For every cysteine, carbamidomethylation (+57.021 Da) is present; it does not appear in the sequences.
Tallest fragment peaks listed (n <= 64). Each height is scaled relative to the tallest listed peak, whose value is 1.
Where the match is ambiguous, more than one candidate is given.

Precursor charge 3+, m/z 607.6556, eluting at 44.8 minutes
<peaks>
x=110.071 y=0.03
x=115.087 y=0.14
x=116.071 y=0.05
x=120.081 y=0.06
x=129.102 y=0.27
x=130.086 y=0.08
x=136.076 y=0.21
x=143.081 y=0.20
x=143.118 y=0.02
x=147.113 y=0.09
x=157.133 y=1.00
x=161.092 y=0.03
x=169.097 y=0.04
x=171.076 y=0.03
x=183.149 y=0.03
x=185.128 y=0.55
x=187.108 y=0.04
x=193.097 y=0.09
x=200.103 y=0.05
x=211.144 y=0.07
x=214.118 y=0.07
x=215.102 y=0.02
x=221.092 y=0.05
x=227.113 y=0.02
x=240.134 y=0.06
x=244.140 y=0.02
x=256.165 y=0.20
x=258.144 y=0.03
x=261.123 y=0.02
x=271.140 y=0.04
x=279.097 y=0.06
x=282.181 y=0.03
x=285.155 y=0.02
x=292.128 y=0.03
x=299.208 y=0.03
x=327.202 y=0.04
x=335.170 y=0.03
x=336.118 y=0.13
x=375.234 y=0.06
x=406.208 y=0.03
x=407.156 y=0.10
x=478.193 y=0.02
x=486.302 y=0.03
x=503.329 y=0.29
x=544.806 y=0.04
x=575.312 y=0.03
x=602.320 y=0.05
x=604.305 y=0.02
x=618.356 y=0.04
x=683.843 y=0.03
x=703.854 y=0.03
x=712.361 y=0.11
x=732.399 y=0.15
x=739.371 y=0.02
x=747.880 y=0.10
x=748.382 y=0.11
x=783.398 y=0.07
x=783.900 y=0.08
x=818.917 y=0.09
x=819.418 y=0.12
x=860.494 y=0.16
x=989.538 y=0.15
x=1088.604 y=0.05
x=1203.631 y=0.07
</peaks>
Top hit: ALAAAGYDVEKNN[Deamidated]SRIK
Confidence: 0.99
Mods: deamidation on N13
Calculated monoisotopic mass: 1819.9428 Da
Bond coverage: 12 of 16
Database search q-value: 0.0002
Precursor neutral mass: 1819.945 Da
Residues whose order the peaks leave open: A1-L2, G6-Y7, S14-I16
Peak identities:
  147.113 y1
  503.329 y4
  618.356 y5
  732.399 y6
  860.494 y7
  989.538 y8
  1088.604 y9
  544.806 y9²⁺
  1203.631 y10
  602.320 y10²⁺
  712.361 y12²⁺
  747.880 y13²⁺
  783.398 y14²⁺
  818.917 y15²⁺
  185.128 b2
  256.165 b3
  327.202 b4
  129.102 y1-H2O
  130.086 y1-NH3
  486.302 y4-NH3
  703.854 y12-NH3²⁺
  739.371 y13-NH3²⁺
  157.133 a2
  299.208 a4
  115.087 int AA-CO
  143.081 int AA
  187.108 int DV-CO
  193.097 int GY-CO
  200.103 int AAG
  214.118 int AAA
  215.102 int DV
  221.092 int GY
  240.134 int EK-H2O
  244.140 int SR
  258.144 int EK
  271.140 int AAAG
  279.097 int YD
  292.128 int AGY
  336.118 int GYD
  407.156 int AGYD
  136.076 Imm-Y
  748.382 y13²⁺ isotope
  783.900 y14²⁺ isotope
  819.418 y15²⁺ isotope

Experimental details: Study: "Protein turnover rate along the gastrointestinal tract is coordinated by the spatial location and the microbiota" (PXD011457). Sample species: Mus musculus. Sample conditions: fraction: SAX fraction pH 11. Cleavage enzyme: trypsin. How were the ions fragmented? By HCD.